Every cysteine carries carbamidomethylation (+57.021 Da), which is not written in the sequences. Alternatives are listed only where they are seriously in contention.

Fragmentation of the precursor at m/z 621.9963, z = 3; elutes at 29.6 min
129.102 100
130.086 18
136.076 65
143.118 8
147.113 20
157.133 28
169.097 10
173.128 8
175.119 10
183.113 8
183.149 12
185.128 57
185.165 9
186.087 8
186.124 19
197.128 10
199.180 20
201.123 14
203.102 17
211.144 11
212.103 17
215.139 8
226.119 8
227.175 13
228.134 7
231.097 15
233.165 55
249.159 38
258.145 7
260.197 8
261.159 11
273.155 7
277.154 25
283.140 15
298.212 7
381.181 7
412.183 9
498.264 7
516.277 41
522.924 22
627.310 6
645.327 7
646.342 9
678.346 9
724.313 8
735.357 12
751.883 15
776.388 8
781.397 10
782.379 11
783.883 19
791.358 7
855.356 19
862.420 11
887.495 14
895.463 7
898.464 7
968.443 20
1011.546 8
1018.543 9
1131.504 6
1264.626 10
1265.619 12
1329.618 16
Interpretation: LALPNAEIM[+15.9949]IHQ[+0.9840]PSGGAK
Assignment confidence: 0.98
PTMs: oxidation on M9 and deamidation on Q12 | Chemical formula: C81H134N22O26S | Calculated mass: 1862.9560 Da | Cleavages seen: 7 of 17 | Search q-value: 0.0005 | Source protein: ATP-dependent Clp protease proteolytic subunit (clpP, C7GE01) | Protein positions: 113-130 | Measured neutral mass: 1862.967 Da | Order not fixed by the main ion series: L1-A2, N5-M9, H11-Q12, P13-A17
Peaks accounted for:
129.102 100 y1-H2O
130.086 18 y1-NH3
136.076 65 ?
143.118 8 ?
147.113 20 y1
157.133 28 a2
169.097 10 ?
173.128 8 ?
175.119 10 ?
183.113 8 ?
183.149 12 ?
185.128 57 b2
185.165 9 ?
186.087 8 int. GGA
186.124 19 ?
197.128 10 ?
199.180 20 ?
201.123 14 y2-NH3
203.102 17 ?
211.144 11 ?
212.103 17 ?
215.139 8 ?
226.119 8 ?
227.175 13 ?
228.134 7 ?
231.097 15 ?
233.165 55 ?
249.159 38 ?
258.145 7 y3-NH3
260.197 8 ?
261.159 11 ?
273.155 7 ?
277.154 25 ?
283.140 15 int. PNA
298.212 7 b3
381.181 7 ?
412.183 9 int. PNAE
498.264 7 y6-H2O
516.277 41 y6
522.924 22 y15 3+
627.310 6 y7-H2O
645.327 7 ?
646.342 9 ?
678.346 9 ?
724.313 8 ?
735.357 12 y14 2+
751.883 15 y15-CH4SO 2+
776.388 8 ?
781.397 10 ?
782.379 11 y8
783.883 19 y15 2+
791.358 7 ?
855.356 19 ?
862.420 11 ?
887.495 14 ?
895.463 7 y9
898.464 7 ?
968.443 20 ?
1011.546 8 ?
1018.543 9 ?
1131.504 6 ?
1264.626 10 ?
1265.619 12 ?
1329.618 16 ?

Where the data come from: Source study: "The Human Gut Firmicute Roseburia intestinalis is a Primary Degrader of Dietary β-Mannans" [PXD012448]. organism=Roseburia intestinalis L1-82. The sample: strain: L1-82; genome: PRJNA30005; medium: YCFA with 0.5% glucose; time: mid-exponential phase. Protein cleavage by trypsin. Acquired on Q Exactive with HCD.